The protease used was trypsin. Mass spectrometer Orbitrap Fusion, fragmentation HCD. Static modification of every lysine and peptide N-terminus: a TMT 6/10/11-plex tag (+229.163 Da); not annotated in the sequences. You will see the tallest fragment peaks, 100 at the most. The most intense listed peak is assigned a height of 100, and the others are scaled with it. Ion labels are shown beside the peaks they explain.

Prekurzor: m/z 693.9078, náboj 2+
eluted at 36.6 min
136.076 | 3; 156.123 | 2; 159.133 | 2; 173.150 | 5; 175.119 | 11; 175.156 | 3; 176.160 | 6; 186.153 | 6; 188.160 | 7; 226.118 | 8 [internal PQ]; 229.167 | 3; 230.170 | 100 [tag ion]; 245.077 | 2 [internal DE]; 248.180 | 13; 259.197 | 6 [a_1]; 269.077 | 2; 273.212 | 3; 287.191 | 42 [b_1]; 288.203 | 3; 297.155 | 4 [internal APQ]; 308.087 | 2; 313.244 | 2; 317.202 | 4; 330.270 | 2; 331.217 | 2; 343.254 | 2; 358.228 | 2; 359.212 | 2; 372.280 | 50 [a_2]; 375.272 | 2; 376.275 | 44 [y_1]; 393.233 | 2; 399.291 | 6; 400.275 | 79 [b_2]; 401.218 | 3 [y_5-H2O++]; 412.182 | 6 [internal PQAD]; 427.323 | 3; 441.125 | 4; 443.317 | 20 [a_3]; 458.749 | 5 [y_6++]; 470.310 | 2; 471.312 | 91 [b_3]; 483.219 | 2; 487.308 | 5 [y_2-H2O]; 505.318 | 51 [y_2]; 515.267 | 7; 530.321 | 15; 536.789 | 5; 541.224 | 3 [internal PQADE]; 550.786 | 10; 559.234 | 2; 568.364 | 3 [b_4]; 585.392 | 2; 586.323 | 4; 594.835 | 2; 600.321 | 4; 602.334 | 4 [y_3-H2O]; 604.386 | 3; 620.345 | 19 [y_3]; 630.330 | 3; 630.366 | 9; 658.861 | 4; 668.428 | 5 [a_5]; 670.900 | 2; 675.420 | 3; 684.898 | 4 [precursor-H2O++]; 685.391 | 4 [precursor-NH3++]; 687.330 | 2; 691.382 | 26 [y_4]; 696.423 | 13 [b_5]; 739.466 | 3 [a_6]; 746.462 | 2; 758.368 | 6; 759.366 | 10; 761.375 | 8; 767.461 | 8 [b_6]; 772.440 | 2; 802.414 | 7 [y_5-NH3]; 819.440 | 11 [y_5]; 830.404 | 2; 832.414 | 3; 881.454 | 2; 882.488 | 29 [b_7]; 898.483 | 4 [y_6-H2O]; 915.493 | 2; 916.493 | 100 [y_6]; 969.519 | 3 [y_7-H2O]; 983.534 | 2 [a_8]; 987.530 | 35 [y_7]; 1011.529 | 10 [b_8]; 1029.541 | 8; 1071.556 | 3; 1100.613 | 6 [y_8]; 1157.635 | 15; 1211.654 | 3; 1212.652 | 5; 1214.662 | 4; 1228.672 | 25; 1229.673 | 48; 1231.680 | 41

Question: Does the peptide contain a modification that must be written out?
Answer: None to report.

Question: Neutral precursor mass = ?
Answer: A neutral mass of 1385.801 Da follows from (m/z − 1.00728) × 2.

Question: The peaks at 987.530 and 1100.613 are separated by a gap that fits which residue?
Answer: The residue matching the gap of 113.083 is leucine or isoleucine (L/I), residue mass 113.084.

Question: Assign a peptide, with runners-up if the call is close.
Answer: GIAPQADEK, 90%

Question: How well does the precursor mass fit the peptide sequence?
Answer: We calculate m/z 693.9033, so the error is +6.5 ppm.